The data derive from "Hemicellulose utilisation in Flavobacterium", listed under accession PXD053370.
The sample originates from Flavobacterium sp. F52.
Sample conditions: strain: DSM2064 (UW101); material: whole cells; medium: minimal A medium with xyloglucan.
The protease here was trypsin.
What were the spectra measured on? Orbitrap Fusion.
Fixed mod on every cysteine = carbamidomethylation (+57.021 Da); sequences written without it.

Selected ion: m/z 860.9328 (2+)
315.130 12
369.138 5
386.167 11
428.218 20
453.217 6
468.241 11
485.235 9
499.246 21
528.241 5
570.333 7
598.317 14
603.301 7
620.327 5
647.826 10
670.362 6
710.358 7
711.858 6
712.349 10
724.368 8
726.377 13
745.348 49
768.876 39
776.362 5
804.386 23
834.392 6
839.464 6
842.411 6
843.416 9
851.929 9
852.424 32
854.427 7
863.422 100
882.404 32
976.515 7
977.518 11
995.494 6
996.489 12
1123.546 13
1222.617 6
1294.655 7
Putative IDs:
1. IANEAVQIHGGYGYTK: 99%
Precursor error: -4.1 ppm | Explained intensity: 58% | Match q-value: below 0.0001 | Neutral mass: 1719.851 Da | Order not shown by the fragments: G10-Y12, G13-K16
Peaks accounted for:
- internal-ANE, 315.13
- internal-ANEA, 386.17
- b4, 428.22
- y4, 468.24
- b5, 499.25
- b6, 598.32
- y11-NH3++, 603.30
- y13++, 711.86
- b7, 726.38
- y7, 745.35
- y14++, 768.88
- y15++, 804.39
- b8, 839.46
- p-H2O++, 851.93
- p-NH3++, 852.42
- y8, 882.40
- b9, 976.52
- y9, 995.49
- y10, 1123.55
- y11, 1222.62